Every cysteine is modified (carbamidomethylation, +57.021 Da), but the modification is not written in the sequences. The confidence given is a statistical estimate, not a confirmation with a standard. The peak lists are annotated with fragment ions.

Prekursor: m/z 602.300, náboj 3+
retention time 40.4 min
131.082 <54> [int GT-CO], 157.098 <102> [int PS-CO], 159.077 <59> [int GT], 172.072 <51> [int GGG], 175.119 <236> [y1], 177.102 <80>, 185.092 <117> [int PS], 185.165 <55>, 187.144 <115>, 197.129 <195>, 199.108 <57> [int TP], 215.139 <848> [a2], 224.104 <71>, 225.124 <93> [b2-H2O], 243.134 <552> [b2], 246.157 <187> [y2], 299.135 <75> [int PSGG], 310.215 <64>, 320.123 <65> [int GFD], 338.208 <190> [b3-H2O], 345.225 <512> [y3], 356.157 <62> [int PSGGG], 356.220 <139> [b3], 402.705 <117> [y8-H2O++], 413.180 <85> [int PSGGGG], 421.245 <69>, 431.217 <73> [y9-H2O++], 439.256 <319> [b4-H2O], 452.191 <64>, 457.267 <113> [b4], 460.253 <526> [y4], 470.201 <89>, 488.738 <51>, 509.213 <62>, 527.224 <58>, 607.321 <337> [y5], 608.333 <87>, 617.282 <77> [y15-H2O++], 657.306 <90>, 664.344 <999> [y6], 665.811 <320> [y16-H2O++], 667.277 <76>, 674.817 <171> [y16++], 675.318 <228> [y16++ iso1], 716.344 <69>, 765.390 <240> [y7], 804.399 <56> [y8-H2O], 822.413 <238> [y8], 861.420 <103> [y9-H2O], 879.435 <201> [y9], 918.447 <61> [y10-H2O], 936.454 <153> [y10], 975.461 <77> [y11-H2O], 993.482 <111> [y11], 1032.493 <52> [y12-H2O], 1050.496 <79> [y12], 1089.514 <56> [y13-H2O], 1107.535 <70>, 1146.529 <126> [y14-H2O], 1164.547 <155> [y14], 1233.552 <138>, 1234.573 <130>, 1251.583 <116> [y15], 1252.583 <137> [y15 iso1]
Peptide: ELLTPSGGGGGGGTGFDVAR [99%]
Monoisotopic mass: 1803.8751 Da
Matched intensity: 84%
Backbone bonds with an ion: 17 of 19
From protein: Ribosome-interacting GTPase 1 (FUG_LOCUS122124, A0A4E9D638)
Species: Gibberella zeae
Order not fixed by the main ion series: E1-L2

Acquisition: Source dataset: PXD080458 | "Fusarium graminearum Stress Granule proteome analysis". The sample was prepared from Fusarium graminearum. Conditions of this sample: extract: stress granule-enriched fraction. For digestion, trypsin was used. The data come from Q Exactive.